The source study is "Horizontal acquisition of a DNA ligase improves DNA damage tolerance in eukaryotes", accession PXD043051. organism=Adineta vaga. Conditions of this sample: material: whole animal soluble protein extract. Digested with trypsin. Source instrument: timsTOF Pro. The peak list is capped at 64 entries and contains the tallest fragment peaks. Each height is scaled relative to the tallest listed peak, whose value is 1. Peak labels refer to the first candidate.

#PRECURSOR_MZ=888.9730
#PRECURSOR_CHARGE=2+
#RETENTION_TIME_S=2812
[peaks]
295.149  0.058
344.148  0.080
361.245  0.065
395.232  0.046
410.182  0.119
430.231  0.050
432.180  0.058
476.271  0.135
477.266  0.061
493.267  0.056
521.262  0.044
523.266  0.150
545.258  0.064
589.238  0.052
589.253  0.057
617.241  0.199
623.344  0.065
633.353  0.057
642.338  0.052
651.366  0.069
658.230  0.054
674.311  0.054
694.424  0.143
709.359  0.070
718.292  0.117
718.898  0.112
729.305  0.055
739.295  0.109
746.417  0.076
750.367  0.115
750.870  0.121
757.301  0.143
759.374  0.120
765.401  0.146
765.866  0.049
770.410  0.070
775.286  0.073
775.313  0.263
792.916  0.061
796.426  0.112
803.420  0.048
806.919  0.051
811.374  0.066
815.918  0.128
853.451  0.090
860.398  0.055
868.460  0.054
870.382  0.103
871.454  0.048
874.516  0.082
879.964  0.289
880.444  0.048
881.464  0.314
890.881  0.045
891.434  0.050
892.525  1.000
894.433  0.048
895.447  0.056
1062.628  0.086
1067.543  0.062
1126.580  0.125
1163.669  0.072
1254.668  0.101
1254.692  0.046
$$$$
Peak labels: y3+ +TLK at 361.245 | y4+ +D at 476.271 | y5+ +F at 623.344 | y6+ +F at 770.410 | y9+ +NEL at 1126.580 | y10+ +K at 1254.668 | y13++ +HSI at 796.426 | y15++ +GG at 853.451 | b5+ at 410.182 | b6+ +I at 523.266 | b7+ +K at 651.366 | b8+ +N at 765.401 | b9+ +E at 894.433 | b14++ at 759.374 | b15++ +L at 815.918 | y12-H2O++ at 718.898 | b7-H2O+ at 633.353 | b12-H2O++ at 642.338 | b14-H2O++ at 750.367 | b14-NH3++ at 750.870 | b15-H2O++ at 806.919 | parent-H2O++ at 879.964 | parent-NH3++ at 880.444
Best candidate: AGGHSIKNELFFDTLK (prob. 99%)
Modifications: none; Explained intensity: 36%; Bonds covered: 13 of 15; Measured neutral mass: 1775.931 Da; Residues whose order the peaks leave open: H4-S5